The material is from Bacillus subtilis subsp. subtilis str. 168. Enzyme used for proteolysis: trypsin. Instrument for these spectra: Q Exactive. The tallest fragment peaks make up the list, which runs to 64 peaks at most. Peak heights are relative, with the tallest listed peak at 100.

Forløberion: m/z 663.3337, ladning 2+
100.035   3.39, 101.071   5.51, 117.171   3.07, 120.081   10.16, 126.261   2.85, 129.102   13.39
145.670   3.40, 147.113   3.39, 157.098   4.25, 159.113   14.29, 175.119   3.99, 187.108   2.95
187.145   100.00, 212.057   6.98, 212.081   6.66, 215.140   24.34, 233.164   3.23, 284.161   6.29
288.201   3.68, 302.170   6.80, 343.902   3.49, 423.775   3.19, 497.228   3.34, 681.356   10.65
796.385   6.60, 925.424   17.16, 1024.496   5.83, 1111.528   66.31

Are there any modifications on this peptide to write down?
None.

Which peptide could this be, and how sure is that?
TISVEDTYEIR
Posterior probability: 0.99
Close rivals: none close

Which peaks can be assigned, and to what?
y1 +R at 175.119 | y2 +I at 288.201 | y5 +TYE at 681.356 | y6 +D at 796.385 | y7 +E at 925.424 | y8 +V at 1024.496 | y9 +S at 1111.528 | b2 +TI at 215.140 | b3 +S at 302.170 | b3-H2O at 284.161 | a2 at 187.145 | internal SV-CO at 159.113 | internal SV at 187.108